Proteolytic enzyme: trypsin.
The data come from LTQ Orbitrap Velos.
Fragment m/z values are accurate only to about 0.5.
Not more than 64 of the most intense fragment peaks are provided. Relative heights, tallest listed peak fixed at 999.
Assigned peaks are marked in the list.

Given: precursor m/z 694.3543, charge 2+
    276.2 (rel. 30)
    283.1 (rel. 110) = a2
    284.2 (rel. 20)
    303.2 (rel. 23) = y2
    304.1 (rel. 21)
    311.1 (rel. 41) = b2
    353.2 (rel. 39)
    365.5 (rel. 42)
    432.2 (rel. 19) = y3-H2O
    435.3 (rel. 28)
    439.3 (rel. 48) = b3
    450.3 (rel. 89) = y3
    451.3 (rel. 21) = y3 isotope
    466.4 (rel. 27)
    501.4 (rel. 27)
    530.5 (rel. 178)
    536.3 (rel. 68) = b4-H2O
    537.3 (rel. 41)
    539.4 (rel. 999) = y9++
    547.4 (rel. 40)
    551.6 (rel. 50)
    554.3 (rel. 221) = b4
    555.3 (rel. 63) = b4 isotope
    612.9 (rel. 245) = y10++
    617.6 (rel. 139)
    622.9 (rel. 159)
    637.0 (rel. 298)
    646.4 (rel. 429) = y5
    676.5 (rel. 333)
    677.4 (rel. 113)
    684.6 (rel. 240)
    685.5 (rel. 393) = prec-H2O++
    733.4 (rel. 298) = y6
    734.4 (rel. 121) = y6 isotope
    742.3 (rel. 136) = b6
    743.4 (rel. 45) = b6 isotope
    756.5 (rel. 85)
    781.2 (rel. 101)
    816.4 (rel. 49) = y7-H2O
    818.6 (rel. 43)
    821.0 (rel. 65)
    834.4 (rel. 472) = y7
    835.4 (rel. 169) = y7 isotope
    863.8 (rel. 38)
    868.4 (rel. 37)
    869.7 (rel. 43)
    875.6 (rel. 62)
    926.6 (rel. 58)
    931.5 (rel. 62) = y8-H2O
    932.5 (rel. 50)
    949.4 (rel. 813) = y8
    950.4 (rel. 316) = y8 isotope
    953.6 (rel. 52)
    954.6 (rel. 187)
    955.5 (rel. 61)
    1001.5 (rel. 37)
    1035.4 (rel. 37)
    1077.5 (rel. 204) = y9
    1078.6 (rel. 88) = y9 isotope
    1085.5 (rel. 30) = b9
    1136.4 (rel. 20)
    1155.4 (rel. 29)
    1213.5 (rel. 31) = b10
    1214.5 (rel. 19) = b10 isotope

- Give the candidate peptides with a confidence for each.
  YFKDTSPVFQR
Probability correct: 99%

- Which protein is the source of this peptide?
  Midasin (MDN1, Q9NU22), residues 115 to 125.

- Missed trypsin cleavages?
  The chain stayed uncut after K3, which makes 1.

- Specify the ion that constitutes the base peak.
  m/z 539.4 is identified as y9++, representing the last 9 residues (KDTSPVFQR), charge 2+.